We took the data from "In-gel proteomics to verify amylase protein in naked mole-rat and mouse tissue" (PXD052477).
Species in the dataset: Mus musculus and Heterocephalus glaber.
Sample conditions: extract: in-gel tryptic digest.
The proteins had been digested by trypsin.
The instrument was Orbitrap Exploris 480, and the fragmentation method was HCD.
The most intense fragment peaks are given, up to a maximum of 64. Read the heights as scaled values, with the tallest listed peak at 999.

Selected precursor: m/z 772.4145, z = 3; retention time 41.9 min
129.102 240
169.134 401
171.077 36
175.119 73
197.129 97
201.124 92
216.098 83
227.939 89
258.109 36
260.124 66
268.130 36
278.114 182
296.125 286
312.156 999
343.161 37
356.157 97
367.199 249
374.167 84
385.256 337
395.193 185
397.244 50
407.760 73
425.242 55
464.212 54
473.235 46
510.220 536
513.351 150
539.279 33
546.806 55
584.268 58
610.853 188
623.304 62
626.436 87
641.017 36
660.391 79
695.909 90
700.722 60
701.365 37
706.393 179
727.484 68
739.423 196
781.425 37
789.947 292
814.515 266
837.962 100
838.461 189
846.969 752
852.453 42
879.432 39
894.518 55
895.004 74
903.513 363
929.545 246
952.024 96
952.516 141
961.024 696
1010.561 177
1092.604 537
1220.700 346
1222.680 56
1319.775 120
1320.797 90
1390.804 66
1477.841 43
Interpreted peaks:
175.12	y1 +R
385.26	y3 +PL
513.35	y4 +K
626.44	y5 +L
727.48	y6 +T
814.52	y7 +S
407.76	y7²⁺
929.55	y8 +D
1092.60	y9 +Y
546.81	y9²⁺
1220.70	y10 +K
610.85	y10²⁺
1319.78	y11 +V
660.39	y11²⁺
1390.80	y12 +A
695.91	y12²⁺
1477.84	y13 +S
739.42	y13²⁺
789.95	y14²⁺ +T
846.97	y15²⁺ +N
903.51	y16²⁺ +I
961.02	y17²⁺ +D
1010.56	y18²⁺ +V
706.39	y19³⁺ +P
296.13	b3 +[Gln->pyro-Glu]-QSP
395.19	b4 +V
510.22	b5 +D
623.30	b6 +I
837.96	y15-H2O²⁺
838.46	y15-NH3²⁺
895.00	y16-NH3²⁺
952.02	y17-H2O²⁺
952.52	y17-NH3²⁺
278.11	b3-H2O
171.08	a2
268.13	a3
367.20	a4
169.13	internal PV-CO
197.13	internal PV
216.10	internal NT
260.12	internal TSA
312.16	internal PVD
343.16	internal DIN
374.17	internal NTSA
425.24	internal PVDI
539.28	internal PVDIN
Peptide: [Gln->pyro-Glu]-QSPVDINTSAVKYDSTLKPLR
Confidence in the match: 99%
Modifications: cyclisation to pyroglutamate on the N-terminus | Chemical formula: C102H167N27O34 | Calculated monoisotopic mass: 2314.2169 Da | Precursor mass error: +2.1 ppm | Bond coverage: 18 of 20 | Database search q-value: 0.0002 | Neutral mass: 2314.222 Da